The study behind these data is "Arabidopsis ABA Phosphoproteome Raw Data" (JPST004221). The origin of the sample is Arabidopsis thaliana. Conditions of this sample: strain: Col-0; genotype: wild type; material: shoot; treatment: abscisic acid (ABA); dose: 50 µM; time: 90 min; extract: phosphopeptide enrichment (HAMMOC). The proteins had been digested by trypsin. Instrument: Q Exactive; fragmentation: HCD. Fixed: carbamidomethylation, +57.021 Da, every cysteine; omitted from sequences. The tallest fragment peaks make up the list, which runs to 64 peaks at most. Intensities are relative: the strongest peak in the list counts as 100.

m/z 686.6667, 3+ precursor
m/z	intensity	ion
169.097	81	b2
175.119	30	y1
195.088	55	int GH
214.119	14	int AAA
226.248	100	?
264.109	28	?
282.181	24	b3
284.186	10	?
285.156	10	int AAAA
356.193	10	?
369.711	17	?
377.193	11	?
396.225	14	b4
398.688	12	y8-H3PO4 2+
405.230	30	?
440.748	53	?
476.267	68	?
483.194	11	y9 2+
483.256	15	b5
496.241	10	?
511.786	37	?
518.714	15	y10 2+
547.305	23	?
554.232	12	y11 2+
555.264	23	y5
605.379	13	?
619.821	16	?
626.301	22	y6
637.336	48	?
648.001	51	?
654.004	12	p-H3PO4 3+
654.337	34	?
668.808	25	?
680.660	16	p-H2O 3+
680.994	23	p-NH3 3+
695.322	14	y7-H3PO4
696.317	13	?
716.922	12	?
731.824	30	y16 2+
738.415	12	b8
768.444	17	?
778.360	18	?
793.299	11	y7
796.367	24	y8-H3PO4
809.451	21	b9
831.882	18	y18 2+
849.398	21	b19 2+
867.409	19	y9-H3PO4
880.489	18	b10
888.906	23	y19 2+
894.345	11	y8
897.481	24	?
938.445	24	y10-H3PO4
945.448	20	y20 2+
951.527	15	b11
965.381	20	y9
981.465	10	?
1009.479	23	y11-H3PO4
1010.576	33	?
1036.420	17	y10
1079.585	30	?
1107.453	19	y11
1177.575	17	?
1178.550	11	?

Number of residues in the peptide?
It has 22 residues.

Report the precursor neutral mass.
Mass (neutral) 2056.978 Da, computed as (m/z − 1.00728) × 3.

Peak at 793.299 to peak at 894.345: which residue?
Subtraction gives 101.046, which matches the residue mass of threonine (T) (101.048).

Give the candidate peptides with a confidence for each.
{"PAINSIAAAAAAAATS(ph)AGHADR": 0.99}

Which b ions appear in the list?
b2, b3, b4, b5, b8, b9, b10, b11 and b19.

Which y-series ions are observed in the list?
y1, y5, y6, y7, y8, y9, y10, y11, y16, y18, y19 and y20.